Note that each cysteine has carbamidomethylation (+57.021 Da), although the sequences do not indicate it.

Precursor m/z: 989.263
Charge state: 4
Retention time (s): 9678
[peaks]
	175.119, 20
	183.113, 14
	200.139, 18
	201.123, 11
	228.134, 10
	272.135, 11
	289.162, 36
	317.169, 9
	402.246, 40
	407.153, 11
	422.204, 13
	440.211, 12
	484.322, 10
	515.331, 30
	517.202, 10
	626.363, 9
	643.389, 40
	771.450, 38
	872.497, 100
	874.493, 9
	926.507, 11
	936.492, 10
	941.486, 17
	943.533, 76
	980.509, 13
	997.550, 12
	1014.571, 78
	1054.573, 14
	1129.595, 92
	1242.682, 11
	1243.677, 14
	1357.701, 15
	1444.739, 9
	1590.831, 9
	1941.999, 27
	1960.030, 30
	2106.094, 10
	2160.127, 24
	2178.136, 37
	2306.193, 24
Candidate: QVAGTMKLELAQYREVAAFAQFGSDLDAATQQLLNR
Probability correct: 0.90
Mods: none
Matched intensity: 83%
Bond coverage: 17 of 35
Order not shown by the fragments: Q1-V2, A3-A18, F19-A20, F22-G23
Explained peaks: 872.50 y7, 1129.60 y10, 1014.57 y9, 943.53 y8, 402.25 y3, 643.39 y5, 771.45 y6, 2178.14 b20, 289.16 y2, 515.33 y4, 1960.03 b18, 2306.19 b21, 2160.13 b20-H2O, 175.12 y1, 200.14 a2, 1357.70 y12, 1243.68 y11 M+1, 440.21 b5-NH3, 997.55 y9-NH3, 926.51 y8-NH3, 407.15 int FGSD, 272.14 y2-NH3, 1242.68 y11, 936.49 b17-NH3 2+, 228.13 b2, 626.36 y5-NH3, 1444.74 y13

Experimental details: The sample: organism: Carassius carassius. Enzymatic digestion was performed using trypsin. Acquired on Q Exactive.